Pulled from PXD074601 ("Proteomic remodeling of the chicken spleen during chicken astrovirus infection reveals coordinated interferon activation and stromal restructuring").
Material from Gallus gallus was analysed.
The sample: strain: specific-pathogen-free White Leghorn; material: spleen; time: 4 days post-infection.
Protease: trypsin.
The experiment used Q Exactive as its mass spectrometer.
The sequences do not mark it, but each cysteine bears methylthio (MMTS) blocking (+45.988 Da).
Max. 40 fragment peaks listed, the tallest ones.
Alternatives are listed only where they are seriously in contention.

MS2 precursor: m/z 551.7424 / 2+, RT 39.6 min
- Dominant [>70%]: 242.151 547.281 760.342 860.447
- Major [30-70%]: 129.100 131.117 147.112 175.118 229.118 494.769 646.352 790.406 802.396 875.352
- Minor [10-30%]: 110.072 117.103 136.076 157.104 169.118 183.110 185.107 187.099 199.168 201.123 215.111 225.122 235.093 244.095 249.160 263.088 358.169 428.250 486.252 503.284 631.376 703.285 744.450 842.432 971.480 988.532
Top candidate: VQDGPGPCAGR
P(correct): 60%
Other contenders: another sequence or form (prob. 40%)
Neutral mass: 1101.470 Da
Ion assignments: {"175.118": "y1", "875.352": "y9", "215.111": "y2-NH3"}